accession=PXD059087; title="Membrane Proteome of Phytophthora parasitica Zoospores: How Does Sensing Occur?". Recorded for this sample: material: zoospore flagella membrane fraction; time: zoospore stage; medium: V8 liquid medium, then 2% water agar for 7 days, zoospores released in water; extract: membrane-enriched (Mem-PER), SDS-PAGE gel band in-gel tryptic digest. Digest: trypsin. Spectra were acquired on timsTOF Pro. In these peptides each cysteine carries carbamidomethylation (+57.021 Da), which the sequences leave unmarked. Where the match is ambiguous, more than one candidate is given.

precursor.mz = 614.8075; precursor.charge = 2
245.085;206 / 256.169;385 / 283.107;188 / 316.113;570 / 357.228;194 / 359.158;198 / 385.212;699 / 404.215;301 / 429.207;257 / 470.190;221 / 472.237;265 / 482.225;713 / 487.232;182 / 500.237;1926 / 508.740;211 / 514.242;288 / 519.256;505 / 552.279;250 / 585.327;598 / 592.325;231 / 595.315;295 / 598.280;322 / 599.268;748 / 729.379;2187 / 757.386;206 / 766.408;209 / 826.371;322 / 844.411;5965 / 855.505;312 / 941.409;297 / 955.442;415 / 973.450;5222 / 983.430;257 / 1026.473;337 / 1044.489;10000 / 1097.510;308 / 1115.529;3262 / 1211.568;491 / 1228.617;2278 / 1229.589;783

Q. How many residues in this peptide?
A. Residues: 11.

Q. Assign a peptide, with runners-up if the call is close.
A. IAAEDIPDEQK
Confidence: 99%
Lower-ranked matches: nothing close

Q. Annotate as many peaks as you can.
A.
m/z 404.215: y3
m/z 729.379: y6
m/z 844.411: y7
m/z 973.450: y8
m/z 487.232: y8^2
m/z 1044.489: y9
m/z 1115.529: y10
m/z 256.169: b3
m/z 385.212: b4
m/z 500.237: b5
m/z 598.280: y5-H2O
m/z 599.268: y5-NH3
m/z 955.442: y8-H2O
m/z 1026.473: y9-H2O
m/z 514.242: y9-NH3^2
m/z 1097.510: y10-H2O
m/z 482.225: b5-H2O
m/z 595.315: b6-H2O
m/z 1228.617: prec
m/z 316.113: int(AED)
m/z 470.190: int(PDEQ)

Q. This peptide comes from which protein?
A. 5'-nucleotidase (L914_03421, W2NWC8), residues 223 to 233 (other genes whose proteins hold it: 4).

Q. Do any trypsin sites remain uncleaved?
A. No missed sites.

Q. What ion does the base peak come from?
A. The identity of the m/z 1044.489 peak is y9: the last 9 residues (AEDIPDEQK), charge 1+.

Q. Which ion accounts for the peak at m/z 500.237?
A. That's b5 at m/z 500.237, in other words the first 5 residues (IAAED), charge 1+.